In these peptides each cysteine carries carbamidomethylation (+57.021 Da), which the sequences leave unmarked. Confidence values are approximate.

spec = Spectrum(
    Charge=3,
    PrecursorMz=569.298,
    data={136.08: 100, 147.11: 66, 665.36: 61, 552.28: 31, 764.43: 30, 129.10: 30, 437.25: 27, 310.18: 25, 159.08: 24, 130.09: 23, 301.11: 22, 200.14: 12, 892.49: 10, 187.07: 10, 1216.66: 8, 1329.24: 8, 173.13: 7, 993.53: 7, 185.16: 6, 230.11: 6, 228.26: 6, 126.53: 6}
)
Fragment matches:
437.25: y3 +YVR
552.28: y4 +D
665.36: y5 +I
764.43: y6 +V
892.49: y7 +Q
993.53: y8 +T
187.07: b2 +DA
301.11: b3 +N
159.08: a2
230.11: TQ internal
136.08: Y immonium
Call: DANIAEVTQVIDYVR
Conf.: 0.99
Molecular formula: C74H120N20O26
Monoisotopic mass: 1704.8683 Da
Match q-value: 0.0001
Protein's organism: Verticillium dahliae
Neutral mass: 1704.872 Da
Order taken from the database: D1-A2, I4-V7, Y13-R15

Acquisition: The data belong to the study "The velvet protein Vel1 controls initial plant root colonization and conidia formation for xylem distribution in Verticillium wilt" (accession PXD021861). Source organism: Verticillium dahliae JR2. Conditions of this sample: strain: JR2; material: mycelium; medium: potato dextrose medium; time: 72 h growth; extract: GFP-Trap affinity pull-down. The protease used was trypsin. For these measurements the instrument was Q Exactive HF. Note that fragments of known charge are reported as if singly charged.